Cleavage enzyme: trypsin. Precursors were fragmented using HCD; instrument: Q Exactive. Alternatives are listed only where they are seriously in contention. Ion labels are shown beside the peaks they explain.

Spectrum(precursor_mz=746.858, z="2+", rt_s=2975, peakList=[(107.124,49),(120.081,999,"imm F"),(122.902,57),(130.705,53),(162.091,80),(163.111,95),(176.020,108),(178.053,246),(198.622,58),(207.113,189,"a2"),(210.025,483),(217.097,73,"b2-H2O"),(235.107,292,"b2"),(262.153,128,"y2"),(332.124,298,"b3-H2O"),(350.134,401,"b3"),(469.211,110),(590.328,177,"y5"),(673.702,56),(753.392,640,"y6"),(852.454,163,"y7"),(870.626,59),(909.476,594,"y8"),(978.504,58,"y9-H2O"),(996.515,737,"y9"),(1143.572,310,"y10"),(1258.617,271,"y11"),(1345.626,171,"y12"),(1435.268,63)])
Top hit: FSDFSGVYSQISR
Confidence: very high, 99%
Formula: C67H97N17O22
Theoretical neutral mass: 1491.6994 Da
Intensity explained: 78%
Bonds covered: 9 of 12
Precursor neutral mass: 1491.701 Da
Order not shown by the fragments: S9-I11, S12-R13